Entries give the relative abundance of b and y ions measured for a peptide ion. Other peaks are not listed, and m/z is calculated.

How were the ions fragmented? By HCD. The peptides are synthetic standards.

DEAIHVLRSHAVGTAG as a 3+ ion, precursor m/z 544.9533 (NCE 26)
(147.0764 71) [y2]
(245.0768 60) [b2]
(248.1241 9) [y3]
(305.1456 7) [y4]
(316.1139 28) [b3]
(350.1747 7) [y8(2+)]
(429.1980 11) [b4]
(579.8044 30) [b10(2+)]
(602.8309 25) [y12(2+)]
(615.3229 60) [b11(2+)]
(659.3729 17) [y13(2+)]
(664.8571 40) [b12(2+)]
(693.3679 66) [b13(2+)]
(694.8915 56) [y14(2+)]
(743.8917 100) [b14(2+)]
(759.4128 11) [y15(2+)]
(779.4102 14) [b15(2+)]

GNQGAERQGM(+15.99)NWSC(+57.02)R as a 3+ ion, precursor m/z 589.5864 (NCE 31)
(172.0717 17) [b2]
(175.1190 4) [y1]
(300.1302 6) [b3]
(304.6341 1) [y4(2+)]
(335.1496 3) [y2]
(357.1517 1) [b4]
(422.1816 23) [y3]
(428.1888 1) [b5]
(435.1733 1) [y6(2+)]
(605.7639 12) [y9(2+)]
(608.2609 12) [y4]
(670.2852 25) [y10(2+)]
(705.8037 24) [y11(2+)]
(722.3039 14) [y5]
(734.3145 100) [y12(2+)]
(798.3438 24) [y13(2+)]
(869.3393 1) [y6]
(926.3607 1) [y7]

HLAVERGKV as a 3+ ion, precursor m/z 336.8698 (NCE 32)
(118.0863 25) [y1]
(230.1555 1) [y4(2+)]
(246.1812 2) [y2]
(251.1503 100) [b2]
(294.6768 2) [y5(2+)]
(303.2027 4) [y3]
(322.1874 36) [b3]
(344.2110 7) [y6(2+)]
(353.7034 12) [b6(2+)]
(379.7296 8) [y7(2+)]
(382.2141 19) [b7(2+)]
(421.2558 10) [b4]
(436.2716 2) [y8(2+)]
(446.2616 8) [b8(2+)]
(459.3038 8) [y4]
(550.2984 2) [b5]
(588.3464 48) [y5]
(687.4148 39) [y6]
(758.4519 41) [y7]
(763.4210 1) [b7]

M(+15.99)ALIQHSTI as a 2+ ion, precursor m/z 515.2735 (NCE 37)
(132.1019 22) [y1]
(219.0798 99) [b2]
(233.1496 23) [y2]
(320.1816 4) [y3]
(332.1638 100) [b3]
(349.6952 2) [y6(2+)]
(355.6863 6) [b6(2+)]
(399.2024 3) [b7(2+)]
(406.2372 2) [y7(2+)]
(445.2479 11) [b4]
(457.2405 73) [y4]
(573.3065 16) [b5]
(585.2991 18) [y5]
(698.3832 26) [y6]
(710.3654 5) [b6]
(811.4672 15) [y7]
(882.5043 7) [y8]

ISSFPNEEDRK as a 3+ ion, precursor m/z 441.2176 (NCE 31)
(147.1128 4) [y1]
(152.1106 1) [y2(2+)]
(201.1234 10) [b2]
(288.1554 1) [b3]
(303.2139 14) [y2]
(395.6881 4) [y6(2+)]
(418.2408 9) [y3]
(444.2145 100) [y7(2+)]
(517.7487 17) [y8(2+)]
(547.2834 11) [y4]
(561.2647 2) [y9(2+)]
(604.7808 8) [y10(2+)]
(676.3260 16) [y5]
(790.3690 31) [y6]
(887.4218 83) [y7]
(1034.4901 4) [y8]

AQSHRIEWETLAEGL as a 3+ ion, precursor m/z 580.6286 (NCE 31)
(132.1019 59) [y1]
(189.1234 66) [y2]
(200.1030 9) [b2]
(318.1660 3) [y3]
(389.2031 2) [y4]
(411.7145 2) [b7(2+)]
(504.7541 9) [b8(2+)]
(569.2755 37) [b9(2+)]
(619.7993 100) [b10(2+)]
(676.3413 35) [b11(2+)]
(693.3791 4) [b6]
(711.8599 37) [b12(2+)]
(776.3812 6) [b13(2+)]
(804.8919 9) [b14(2+)]
(822.4217 13) [b7]
(1008.5010 4) [b8]
(1137.5436 7) [b9]
(1238.5913 8) [b10]
(1351.6753 3) [b11]

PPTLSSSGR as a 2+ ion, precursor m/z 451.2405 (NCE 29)
(175.1190 4) [y1]
(195.1128 5) [b2]
(296.1605 3) [b3]
(319.1725 2) [y3]
(402.7141 100) [y8(2+)]
(406.2045 5) [y4]
(409.2445 3) [b4]
(493.2365 23) [y5]
(606.3206 21) [y6]
(707.3682 30) [y7]
(804.4210 56) [y8]

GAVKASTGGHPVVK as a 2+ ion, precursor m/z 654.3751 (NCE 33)
(129.0659 4) [b2]
(147.1128 13) [y1]
(228.1343 16) [b3]
(246.1812 24) [y2]
(345.2496 5) [y3]
(356.2292 6) [b4]
(427.2664 33) [b5]
(433.7276 28) [b10(2+)]
(442.3024 71) [y4]
(482.2540 9) [b11(2+)]
(514.2984 11) [b6]
(531.7881 49) [b12(2+)]
(540.8116 60) [y11(2+)]
(579.3613 4) [y5]
(581.3224 38) [b13(2+)]
(590.3458 16) [y12(2+)]
(615.3461 4) [b7]
(636.3828 8) [y6]
(693.4042 23) [y7]
(729.3890 6) [b9]
(794.4519 20) [y8]
(866.4479 36) [b10]
(881.4839 75) [y9]
(952.5211 100) [y10]
(963.5007 3) [b11]
(1062.5691 10) [b12]
(1080.6160 26) [y11]
(1161.6375 4) [b13]

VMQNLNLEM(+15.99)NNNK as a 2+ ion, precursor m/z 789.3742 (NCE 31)
(147.1128 10) [y1]
(231.1162 35) [b2]
(261.1557 22) [y2]
(359.1747 33) [b3]
(375.1987 20) [y3]
(473.2177 22) [b4]
(489.2416 37) [y4]
(586.3018 21) [b5]
(636.2770 47) [y5]
(674.3197 4) [y11(2+)]
(700.3447 6) [b6]
(739.8400 3) [y12(2+)]
(765.3196 62) [y6]
(813.4287 6) [b7]
(878.4036 57) [y7]
(992.4466 100) [y8]
(1105.5306 41) [y9]
(1203.5497 4) [b10]
(1219.5736 45) [y10]
(1347.6321 15) [y11]

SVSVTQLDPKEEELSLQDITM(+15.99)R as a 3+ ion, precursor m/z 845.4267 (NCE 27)
(175.1190 16) [y1]
(187.1077 54) [b2]
(274.1397 21) [b3]
(423.2020 17) [y3]
(446.7315 14) [y7(2+)]
(474.2558 13) [b5]
(536.2861 26) [y4]
(651.3130 56) [y5]
(721.8541 21) [b13(2+)]
(779.3716 72) [y6]
(821.9122 14) [b15(2+)]
(830.4254 26) [b8]
(852.9273 100) [y14(2+)]
(892.4557 27) [y7]
(910.4407 40) [y15(2+)]
(966.9828 23) [y16(2+)]
(979.4877 45) [y8]
(1031.0121 26) [y17(2+)]
(1081.5359 60) [y18(2+)]
(1092.5718 17) [y9]
(1174.5862 85) [y20(2+)]
(1221.6144 12) [y10]

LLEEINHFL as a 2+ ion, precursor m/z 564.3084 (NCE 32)
(132.1019 3) [y1]
(227.1754 67) [b2]
(279.1703 8) [y2]
(322.1818 4) [y5(2+)]
(356.2180 9) [b3]
(416.2292 40) [y3]
(425.2269 2) [b7(2+)]
(485.2606 10) [b4]
(507.7664 2) [y8(2+)]
(530.2722 34) [y4]
(643.3562 20) [y5]
(772.3988 38) [y6]
(849.4465 4) [b7]
(901.4414 100) [y7]
(996.5149 3) [b8]
(1014.5255 32) [y8]

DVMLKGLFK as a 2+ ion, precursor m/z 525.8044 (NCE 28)
(147.1128 25) [y1]
(215.1026 63) [b2]
(294.1812 16) [y2]
(296.6945 1) [y5(2+)]
(346.1431 36) [b3]
(353.2365 2) [y6(2+)]
(407.2653 2) [y3]
(418.7568 92) [y7(2+)]
(459.2272 8) [b4]
(464.2867 33) [y4]
(468.2910 37) [y8(2+)]
(587.3221 1) [b5]
(592.3817 45) [y5]
(644.3436 4) [b6]
(705.4658 62) [y6]
(757.4277 13) [b7]
(836.5063 100) [y7]
(904.4961 7) [b8]